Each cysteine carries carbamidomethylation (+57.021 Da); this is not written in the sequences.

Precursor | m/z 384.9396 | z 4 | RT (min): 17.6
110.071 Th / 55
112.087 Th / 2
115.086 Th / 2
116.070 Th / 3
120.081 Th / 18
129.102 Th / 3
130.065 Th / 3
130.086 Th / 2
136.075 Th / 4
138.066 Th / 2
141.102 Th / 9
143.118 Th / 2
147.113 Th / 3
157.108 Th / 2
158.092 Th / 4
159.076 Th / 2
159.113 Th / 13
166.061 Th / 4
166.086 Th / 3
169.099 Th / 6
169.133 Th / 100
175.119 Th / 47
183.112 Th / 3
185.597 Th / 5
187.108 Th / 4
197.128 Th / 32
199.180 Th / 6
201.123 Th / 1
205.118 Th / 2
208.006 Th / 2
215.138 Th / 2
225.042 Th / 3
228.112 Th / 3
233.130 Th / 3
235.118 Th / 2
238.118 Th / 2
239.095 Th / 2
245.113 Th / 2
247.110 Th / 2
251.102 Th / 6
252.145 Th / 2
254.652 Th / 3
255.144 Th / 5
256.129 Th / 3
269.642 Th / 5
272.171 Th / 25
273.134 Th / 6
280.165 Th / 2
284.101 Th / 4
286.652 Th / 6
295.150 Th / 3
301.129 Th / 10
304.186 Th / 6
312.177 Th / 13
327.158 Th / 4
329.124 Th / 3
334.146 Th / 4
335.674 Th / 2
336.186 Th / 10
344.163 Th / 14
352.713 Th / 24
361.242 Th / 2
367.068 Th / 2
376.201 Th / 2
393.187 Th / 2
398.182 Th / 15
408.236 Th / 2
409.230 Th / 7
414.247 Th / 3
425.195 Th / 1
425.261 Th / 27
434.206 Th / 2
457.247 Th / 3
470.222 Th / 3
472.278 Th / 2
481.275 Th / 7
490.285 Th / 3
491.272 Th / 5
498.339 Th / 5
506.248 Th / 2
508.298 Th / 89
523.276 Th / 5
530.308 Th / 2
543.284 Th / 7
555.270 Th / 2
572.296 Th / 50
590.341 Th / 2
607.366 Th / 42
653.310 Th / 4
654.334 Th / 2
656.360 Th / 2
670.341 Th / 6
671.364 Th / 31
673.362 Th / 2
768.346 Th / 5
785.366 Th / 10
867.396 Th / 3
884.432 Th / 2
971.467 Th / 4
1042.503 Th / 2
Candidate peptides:
1. PYHPASVDFNHPR [high, 99%]
Formula: C70H97N21O19 | Theoretical neutral mass: 1535.7270 Da | Precursor error: +1.5 ppm | Share of listed intensity explained: 28% | Bonds covered: 10 of 12 | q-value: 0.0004 | Precursor neutral mass: 1535.729 Da
Ion assignments:
m/z 110.071: imm. H
m/z 112.087: imm. R-17
m/z 120.081: imm. F
m/z 136.075: imm. Y
m/z 157.108: y1-18
m/z 158.092: y1-17
m/z 175.119: y1
m/z 205.118: y3^2+
m/z 233.130: a2
m/z 238.118: internal PAS-18
m/z 255.144: y2-17
m/z 256.129: internal PAS
m/z 272.171: y2
m/z 327.158: b6^2+
m/z 335.674: y5^2+
m/z 393.187: y6^2+
m/z 398.182: b3
m/z 409.230: y3
m/z 425.195: b8-18^2+
m/z 434.206: b8^2+
m/z 470.222: internal PASVD
m/z 506.248: y4-17
m/z 523.276: y4
m/z 670.341: y5
m/z 768.346: y6-17
m/z 785.366: y6
m/z 867.396: b8
m/z 884.432: y7
m/z 971.467: y8
m/z 1042.503: y9

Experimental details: Digestion: trypsin. Instrument used: Q Exactive. Fragmentation used: HCD.